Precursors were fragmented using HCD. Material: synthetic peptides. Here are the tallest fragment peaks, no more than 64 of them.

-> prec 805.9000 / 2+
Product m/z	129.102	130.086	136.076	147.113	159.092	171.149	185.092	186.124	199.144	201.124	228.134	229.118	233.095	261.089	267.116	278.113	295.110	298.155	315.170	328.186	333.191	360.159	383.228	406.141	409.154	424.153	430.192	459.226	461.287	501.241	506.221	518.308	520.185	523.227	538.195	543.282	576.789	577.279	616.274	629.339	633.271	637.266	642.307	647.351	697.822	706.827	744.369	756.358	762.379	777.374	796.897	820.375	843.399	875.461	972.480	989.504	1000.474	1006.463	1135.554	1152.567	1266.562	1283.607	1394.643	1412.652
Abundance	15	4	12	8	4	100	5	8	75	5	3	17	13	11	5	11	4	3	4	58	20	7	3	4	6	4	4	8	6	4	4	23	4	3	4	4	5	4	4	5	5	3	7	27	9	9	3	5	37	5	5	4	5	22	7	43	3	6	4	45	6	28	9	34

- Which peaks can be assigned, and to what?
  129.102 y1-18, 130.086 y1-17, 136.076 Imm-Y, 147.113 y1, 159.092 Imm-W, 171.149 a2, 186.124 internal GK, 199.144 b2, 201.124 internal VE-28, 228.134 internal NI, 229.118 internal VE, 233.095 internal EM-28, 261.089 internal EM, 267.116 internal MY-28, 278.113 internal YN, 295.110 internal MY, 328.186 b3, 333.191 y2, 360.159 internal VEM, 406.141 internal EMY-18, 409.154 internal MYN, 424.153 internal EMY, 430.192 internal DEGK, 459.226 b4, 461.287 y3, 501.241 internal EGKW, 506.221 internal YNID, 518.308 y4, 538.195 internal EMYN, 576.789 y9^2, 629.339 y5-18, 642.307 y10^2, 647.351 y5, 697.822 y11-18^2, 706.827 y11^2, 744.369 y6-18, 756.358 y12^2, 762.379 y6, 796.897 precursor-18^2, 875.461 y7, 972.480 y8-17, 989.504 y8, 1152.567 y9, 1283.607 y10, 1394.643 y11-18, 1412.652 y11

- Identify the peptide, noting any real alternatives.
  VVEMYNIDEGKWK (prob. 0.99)

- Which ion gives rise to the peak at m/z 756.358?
  It is y12^2 at m/z 756.358: the last 12 residues (VEMYNIDEGKWK), charge 2+.